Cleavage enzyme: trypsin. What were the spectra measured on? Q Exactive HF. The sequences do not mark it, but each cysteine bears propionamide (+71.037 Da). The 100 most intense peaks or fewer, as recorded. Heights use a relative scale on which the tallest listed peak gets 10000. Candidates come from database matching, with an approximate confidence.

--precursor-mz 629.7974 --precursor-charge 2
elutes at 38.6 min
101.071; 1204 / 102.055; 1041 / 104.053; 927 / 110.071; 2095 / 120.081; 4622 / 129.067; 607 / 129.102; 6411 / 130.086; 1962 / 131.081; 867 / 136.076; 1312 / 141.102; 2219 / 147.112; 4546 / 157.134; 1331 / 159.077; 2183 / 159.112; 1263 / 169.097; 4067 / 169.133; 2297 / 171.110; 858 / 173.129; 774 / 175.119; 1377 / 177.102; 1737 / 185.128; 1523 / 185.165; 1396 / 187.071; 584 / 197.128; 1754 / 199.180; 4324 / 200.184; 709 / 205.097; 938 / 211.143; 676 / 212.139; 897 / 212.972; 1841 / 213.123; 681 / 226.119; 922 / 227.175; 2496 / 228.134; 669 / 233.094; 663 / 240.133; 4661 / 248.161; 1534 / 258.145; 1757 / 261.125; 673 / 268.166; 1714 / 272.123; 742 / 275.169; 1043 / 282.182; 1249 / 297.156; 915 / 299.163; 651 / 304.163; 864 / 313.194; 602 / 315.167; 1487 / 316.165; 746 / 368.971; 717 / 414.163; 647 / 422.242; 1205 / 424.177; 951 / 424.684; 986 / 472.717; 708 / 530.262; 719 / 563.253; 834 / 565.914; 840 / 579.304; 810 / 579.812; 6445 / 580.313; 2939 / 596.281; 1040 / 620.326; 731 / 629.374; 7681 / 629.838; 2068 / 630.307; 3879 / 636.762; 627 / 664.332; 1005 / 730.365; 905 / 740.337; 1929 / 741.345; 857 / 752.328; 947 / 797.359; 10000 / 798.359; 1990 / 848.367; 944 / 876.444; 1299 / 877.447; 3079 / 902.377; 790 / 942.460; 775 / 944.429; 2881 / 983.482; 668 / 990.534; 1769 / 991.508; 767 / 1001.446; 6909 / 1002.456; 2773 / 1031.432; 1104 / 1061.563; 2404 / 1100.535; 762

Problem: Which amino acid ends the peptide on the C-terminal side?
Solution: Lysine (K)

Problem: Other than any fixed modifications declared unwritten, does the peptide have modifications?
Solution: The answer is no.

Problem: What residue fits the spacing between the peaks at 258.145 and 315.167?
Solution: The gap amounts to 57.022; the matching residue is glycine (G) at residue mass 57.021.

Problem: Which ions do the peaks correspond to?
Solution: 101.071 imm. Q | 120.081 imm. F | 129.102 y1-H2O | 130.086 y1-NH3 | 131.081 a2 | 147.112 y1 | 159.077 b2 | 240.133 b3-H2O | 258.145 b3 | 275.169 y2 | 297.156 b4-H2O | 304.163 int. VGF | 315.167 b4 | 422.242 y3 | 472.717 y8^2 | 596.281 y4 | 740.337 y6 | 741.345 y6 M+1 | 797.359 y7 | 798.359 y7 M+1 | 944.429 y8 | 1001.446 y9 | 1002.456 y9 M+1 | 1100.535 y10

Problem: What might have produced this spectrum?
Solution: ASVGFGGSCFQK (0.99)

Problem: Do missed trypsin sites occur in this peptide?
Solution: None present.

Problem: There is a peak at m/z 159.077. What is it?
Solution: mz=159.077; ion=b2; description=the first 2 residues (AS), charge 1+

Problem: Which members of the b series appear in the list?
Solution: b2, b3 and b4.

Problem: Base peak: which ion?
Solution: m/z: 797.359 | Ion: y7 | Description: the last 7 residues (GGSCFQK), charge 1+